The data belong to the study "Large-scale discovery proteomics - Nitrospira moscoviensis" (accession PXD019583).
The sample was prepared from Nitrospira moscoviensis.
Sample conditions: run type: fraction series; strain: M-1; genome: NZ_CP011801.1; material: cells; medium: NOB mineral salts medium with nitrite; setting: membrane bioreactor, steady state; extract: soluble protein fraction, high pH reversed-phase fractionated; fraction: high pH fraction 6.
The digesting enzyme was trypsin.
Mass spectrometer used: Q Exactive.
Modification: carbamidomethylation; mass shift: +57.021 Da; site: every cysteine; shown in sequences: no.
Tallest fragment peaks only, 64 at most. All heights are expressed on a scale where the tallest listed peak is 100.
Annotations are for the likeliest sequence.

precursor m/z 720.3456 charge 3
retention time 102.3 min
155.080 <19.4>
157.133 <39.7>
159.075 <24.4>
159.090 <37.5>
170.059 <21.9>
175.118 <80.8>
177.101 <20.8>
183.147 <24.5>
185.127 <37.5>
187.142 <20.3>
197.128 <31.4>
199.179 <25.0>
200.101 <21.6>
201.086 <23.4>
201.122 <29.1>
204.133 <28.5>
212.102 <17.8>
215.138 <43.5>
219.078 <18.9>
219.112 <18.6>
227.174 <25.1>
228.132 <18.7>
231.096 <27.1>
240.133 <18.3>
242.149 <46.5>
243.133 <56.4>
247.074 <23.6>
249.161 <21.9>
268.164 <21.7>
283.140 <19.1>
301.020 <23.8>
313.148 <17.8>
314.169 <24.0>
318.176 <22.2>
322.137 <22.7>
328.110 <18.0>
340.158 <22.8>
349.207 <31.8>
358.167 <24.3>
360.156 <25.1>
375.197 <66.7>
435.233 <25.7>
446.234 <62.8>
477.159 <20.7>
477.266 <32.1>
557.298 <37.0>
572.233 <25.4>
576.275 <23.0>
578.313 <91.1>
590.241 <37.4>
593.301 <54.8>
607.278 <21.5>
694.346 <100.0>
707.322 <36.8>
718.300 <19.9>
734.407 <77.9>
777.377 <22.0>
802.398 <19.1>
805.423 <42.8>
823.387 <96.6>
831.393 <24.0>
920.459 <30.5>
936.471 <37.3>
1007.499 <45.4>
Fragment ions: 204.13 (y2+) | 318.18 (y3+) | 375.20 (y4+) | 446.23 (y5+) | 593.30 (y6+) | 694.35 (y7+) | 823.39 (y8+) | 936.47 (y9+) | 247.07 (b2+) | 477.16 (b4+) | 590.24 (b5+) | 718.30 (b6+) | 831.39 (b7+) | 358.17 (y4-NH3+) | 576.28 (y6-NH3+) | 572.23 (b5-H2O+) | 219.08 (a2+) | 322.14 (int. TGY)
Possible identities: {"MDTELQLATGYIETFAGNGK": "very strong"}
Modified residues: none; Calculated mass: 2158.0252 Da; Explained intensity: 33%; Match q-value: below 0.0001; Source protein: Teneurin NHL domain-containing protein (NITMOv2_3618, A0A0K2GGC8); Location: 1-20; Organism: Nitrospira moscoviensis; Neutral mass: 2158.015 Da